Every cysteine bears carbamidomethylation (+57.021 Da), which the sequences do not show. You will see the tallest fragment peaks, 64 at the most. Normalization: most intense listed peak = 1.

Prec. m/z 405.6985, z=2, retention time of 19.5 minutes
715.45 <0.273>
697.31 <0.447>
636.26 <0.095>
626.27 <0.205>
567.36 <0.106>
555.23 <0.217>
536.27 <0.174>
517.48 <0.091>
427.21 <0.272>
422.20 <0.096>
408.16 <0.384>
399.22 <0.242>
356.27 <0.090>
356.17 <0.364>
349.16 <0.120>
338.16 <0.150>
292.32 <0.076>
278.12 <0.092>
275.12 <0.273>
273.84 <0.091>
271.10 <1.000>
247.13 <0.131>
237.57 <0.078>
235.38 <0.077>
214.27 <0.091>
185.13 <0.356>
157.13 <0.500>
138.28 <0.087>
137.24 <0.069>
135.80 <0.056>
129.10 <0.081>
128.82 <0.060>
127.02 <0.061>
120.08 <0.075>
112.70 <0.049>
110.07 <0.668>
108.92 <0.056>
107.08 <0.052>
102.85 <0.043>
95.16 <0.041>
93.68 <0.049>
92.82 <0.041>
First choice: IAAFHHD
How sure: firm
Modified residues: none
Molecular formula: C37H51N11O10
Calculated mass: 809.3820 Da
Precursor error: +0.5 ppm
Matched intensity: 69%
Bonds covered: 5 of 6
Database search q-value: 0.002
Source protein: Secretion system C-terminal sorting domain-containing protein (Fjoh_2150, A5FHZ4)
Species: Flavobacterium johnsoniae
Neutral mass: 809.382 Da
Termini: one end was not made by the enzyme
Stretches of unproven order: H6-D7
Ion assignments:
y2: 271.10
y3: 408.16
y4: 555.23
y4^2: 278.12
y5: 626.27
y6: 697.31
y6^2: 349.16
b2: 185.13
a2: 157.13
internal-HH-CO: 247.13
internal-HH: 275.12
internal-AFH: 356.17
internal-FHH: 422.20
internal-AAFH: 427.21
imm H: 110.07
imm F: 120.08

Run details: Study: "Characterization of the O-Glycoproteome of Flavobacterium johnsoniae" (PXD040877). organism=Flavobacterium johnsoniae UW101. The sample: strain: UW101; extract: SDS-PAGE gel bands, trypsin digest. The peptides result from digestion with trypsin. The measurements were made on Orbitrap Fusion Lumos.